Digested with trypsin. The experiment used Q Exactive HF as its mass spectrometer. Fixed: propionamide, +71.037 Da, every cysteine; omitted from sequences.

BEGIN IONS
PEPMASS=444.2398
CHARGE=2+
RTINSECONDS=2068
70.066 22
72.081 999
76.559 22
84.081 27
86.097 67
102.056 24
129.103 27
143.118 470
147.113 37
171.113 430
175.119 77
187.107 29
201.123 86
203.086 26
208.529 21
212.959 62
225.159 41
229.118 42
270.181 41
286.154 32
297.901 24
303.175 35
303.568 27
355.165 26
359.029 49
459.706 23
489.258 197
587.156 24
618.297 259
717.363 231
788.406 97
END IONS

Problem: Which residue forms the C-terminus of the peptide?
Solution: That is arginine (R).

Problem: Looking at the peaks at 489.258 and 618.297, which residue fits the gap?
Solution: The peaks are 129.039 apart, matching glutamate (E) with residue mass 129.043.

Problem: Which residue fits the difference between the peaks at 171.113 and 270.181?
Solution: The gap is 99.068, which matches valine (V), residue mass 99.068.

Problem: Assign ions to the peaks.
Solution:
| m/z | ion |
|---|---|
| 72.081 | imm V |
| 143.118 | a2 |
| 171.113 | b2 |
| 618.297 | y4 |
| 717.363 | y5 |
| 489.258 | y3 |
| 788.406 | y6 |
| 201.123 | internal-VE-CO |
| 175.119 | y1 |
| 229.118 | internal-VE |
| 270.181 | b3 |
| 303.175 | y2 |
| 286.154 | y2-NH3 |
| 102.056 | imm E |

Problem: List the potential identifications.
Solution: VAVEWQR [0.99]